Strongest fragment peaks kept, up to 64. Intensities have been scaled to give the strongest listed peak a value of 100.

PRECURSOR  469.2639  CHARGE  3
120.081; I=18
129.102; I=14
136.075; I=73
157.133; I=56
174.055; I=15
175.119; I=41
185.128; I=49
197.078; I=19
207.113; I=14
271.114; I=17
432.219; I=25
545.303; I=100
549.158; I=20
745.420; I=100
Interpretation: IAAYK[+114.0429]SILQER, 99%
Modified residues: a diglycine remnant of ubiquitin on K5 | Chemical formula: C62H104N18O19 | Calculated mass: 1404.7725 Da | Mass error: -1.9 ppm | Explained intensity: 79% | Backbone bonds with an ion: 5 of 10 | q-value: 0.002 | Protein match: X-ray repair cross-complementing protein 5 (XRCC5, P13010) | Order taken from the database: I1-A2, A3-K5, S6-I7, Q9-E10
Fragment assignments: 136.075 is Imm-Y, 157.133 is a_2, 175.119 is y_1, 185.128 is b_2, 432.219 is y_3, 545.303 is y_4, 745.420 is y_6

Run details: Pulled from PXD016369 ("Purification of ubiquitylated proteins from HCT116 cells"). The sample was obtained from Homo sapiens. The study asks which proteins become ubiquitylated when human colon carcinoma cells are exposed to hyperosmotic stress. HCT116 cells were treated with 0.2 M sucrose for 0, 15 or 30 min in two biological replicate experiments, and di-Gly (ubiquitin remnant) peptides were profiled label-free. Sample conditions: strain: HCT116; material: cells; health: colon carcinoma; treatment: untreated; dose: 0 M; time: 0 min; extract: di-Gly peptide enrichment of TUBE-captured ubiquitylated proteins. The digest was prepared with trypsin. For these measurements the instrument was Q Exactive.